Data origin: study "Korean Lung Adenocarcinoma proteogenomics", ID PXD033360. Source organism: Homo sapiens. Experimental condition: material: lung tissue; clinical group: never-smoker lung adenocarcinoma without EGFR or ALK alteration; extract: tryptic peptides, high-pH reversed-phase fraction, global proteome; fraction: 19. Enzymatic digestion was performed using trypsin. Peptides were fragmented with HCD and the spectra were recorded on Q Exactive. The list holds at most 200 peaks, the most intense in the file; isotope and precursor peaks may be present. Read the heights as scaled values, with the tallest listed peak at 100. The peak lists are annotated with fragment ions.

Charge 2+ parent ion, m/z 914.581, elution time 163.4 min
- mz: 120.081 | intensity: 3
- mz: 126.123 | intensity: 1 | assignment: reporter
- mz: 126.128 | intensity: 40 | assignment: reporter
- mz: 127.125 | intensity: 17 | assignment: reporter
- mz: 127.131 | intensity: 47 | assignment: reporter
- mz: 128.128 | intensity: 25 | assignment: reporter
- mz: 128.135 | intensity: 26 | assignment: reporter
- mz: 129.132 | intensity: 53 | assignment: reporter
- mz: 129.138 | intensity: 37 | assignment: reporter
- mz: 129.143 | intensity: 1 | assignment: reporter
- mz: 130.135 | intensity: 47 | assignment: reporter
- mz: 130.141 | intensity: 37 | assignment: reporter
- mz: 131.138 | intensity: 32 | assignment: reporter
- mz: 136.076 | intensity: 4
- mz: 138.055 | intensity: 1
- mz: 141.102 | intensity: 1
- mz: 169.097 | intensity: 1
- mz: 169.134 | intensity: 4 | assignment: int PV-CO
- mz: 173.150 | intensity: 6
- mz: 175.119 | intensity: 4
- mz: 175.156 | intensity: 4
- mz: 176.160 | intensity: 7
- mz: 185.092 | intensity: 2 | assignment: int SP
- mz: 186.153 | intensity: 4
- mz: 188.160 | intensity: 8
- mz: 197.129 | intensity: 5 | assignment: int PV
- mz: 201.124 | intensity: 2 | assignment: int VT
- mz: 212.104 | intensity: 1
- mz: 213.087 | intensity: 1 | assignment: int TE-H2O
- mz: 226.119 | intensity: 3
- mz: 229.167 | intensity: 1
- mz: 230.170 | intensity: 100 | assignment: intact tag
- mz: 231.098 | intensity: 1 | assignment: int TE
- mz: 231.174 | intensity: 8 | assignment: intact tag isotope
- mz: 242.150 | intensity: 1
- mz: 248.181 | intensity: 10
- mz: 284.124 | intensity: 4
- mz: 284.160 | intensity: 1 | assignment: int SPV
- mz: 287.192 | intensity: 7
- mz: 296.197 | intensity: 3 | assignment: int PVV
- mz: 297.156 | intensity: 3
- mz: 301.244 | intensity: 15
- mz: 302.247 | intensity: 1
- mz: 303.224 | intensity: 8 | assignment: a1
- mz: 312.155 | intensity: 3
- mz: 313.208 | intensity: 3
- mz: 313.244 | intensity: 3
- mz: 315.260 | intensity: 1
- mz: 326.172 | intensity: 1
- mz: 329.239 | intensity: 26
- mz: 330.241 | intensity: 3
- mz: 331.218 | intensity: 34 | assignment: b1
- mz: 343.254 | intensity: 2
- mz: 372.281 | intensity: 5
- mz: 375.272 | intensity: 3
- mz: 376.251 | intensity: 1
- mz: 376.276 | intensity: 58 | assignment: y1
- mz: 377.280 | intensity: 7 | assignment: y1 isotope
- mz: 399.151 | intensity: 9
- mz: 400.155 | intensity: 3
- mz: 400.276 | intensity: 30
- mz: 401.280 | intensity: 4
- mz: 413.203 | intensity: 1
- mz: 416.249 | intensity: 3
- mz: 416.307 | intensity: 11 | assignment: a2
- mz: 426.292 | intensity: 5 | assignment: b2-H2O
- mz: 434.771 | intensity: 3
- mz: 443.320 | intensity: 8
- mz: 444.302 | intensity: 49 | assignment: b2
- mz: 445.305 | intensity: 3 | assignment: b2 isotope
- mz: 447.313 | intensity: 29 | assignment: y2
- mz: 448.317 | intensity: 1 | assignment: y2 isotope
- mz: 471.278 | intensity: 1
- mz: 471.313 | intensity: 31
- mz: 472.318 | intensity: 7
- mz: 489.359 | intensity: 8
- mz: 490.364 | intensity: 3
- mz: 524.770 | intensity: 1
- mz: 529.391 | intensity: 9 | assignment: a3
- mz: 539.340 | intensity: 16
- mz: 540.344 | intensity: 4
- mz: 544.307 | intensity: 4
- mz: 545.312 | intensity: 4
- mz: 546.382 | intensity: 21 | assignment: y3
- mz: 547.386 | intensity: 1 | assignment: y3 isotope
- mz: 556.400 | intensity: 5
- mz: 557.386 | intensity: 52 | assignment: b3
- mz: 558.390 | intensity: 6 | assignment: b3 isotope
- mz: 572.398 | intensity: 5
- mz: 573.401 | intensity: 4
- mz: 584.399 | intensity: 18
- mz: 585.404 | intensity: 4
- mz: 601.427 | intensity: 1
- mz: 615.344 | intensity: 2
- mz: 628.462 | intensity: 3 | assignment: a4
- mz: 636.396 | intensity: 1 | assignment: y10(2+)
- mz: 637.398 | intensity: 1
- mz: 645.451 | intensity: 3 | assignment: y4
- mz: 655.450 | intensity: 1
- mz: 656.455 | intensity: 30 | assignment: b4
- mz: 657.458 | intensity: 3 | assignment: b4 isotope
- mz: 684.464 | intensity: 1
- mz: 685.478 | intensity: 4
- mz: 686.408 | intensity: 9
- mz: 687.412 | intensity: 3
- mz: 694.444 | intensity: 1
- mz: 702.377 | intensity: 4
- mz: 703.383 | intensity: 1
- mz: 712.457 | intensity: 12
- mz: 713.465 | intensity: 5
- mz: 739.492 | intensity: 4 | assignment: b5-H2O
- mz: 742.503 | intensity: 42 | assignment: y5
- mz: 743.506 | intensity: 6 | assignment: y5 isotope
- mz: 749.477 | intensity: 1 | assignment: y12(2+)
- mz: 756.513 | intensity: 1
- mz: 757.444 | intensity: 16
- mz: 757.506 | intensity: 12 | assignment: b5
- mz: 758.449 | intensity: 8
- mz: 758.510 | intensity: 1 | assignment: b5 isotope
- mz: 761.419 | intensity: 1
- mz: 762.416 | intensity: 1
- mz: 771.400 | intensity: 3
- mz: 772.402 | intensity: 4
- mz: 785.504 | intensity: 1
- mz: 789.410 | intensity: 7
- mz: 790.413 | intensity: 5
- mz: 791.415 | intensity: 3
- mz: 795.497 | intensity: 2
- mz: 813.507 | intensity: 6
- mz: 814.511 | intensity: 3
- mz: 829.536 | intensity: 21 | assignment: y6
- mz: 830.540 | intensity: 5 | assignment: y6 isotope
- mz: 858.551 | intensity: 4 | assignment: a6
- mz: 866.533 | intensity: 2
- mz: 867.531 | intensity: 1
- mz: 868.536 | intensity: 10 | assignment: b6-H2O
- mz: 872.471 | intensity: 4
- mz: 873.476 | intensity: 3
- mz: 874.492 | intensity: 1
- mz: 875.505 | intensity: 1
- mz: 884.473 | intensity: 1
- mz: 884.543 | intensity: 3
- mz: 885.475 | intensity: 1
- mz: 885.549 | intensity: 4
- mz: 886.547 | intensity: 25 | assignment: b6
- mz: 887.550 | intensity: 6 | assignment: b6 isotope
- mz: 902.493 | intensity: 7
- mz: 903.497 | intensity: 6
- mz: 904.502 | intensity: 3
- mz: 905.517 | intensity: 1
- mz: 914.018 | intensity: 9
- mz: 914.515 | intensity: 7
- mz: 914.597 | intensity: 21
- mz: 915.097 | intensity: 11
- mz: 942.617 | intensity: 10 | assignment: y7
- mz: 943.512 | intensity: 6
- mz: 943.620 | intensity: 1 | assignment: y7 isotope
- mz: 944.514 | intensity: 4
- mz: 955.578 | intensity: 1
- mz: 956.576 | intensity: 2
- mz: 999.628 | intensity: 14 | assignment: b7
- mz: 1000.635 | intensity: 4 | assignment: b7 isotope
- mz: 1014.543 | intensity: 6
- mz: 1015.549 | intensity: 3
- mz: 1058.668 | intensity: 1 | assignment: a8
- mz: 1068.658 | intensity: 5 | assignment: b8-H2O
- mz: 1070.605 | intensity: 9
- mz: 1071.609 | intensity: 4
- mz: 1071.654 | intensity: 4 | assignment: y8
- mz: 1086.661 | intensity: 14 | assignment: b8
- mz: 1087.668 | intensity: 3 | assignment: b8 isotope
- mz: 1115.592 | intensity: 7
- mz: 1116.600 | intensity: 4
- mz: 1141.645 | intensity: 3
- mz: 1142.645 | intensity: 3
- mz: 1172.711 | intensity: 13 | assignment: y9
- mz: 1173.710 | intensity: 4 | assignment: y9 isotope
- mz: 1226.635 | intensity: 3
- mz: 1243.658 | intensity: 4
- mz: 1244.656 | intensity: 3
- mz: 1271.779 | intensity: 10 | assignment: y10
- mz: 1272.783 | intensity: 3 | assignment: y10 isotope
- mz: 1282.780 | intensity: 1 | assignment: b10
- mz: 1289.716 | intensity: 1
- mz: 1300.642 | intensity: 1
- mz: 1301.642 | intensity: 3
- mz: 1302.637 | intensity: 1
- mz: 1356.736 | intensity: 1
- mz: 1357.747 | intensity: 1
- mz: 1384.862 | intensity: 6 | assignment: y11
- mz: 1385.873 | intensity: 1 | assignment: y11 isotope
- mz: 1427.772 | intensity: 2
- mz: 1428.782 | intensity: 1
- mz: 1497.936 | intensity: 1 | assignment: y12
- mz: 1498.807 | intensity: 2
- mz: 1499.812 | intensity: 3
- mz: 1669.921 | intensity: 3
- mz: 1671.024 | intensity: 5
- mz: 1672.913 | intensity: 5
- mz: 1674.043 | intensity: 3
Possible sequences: {"[TMT6plex]-TIIVTELSPVVAK[TMT6plex]": "very high"}
Theoretical neutral mass: 1827.1487 Da | Cleavages seen: 12 of 12 | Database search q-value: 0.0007 | Source protein: Cell adhesion molecule CEACAM1 (CEACAM1, P13688) | Position in protein: 315-327 | Species: Homo sapiens | Order not shown by the fragments: none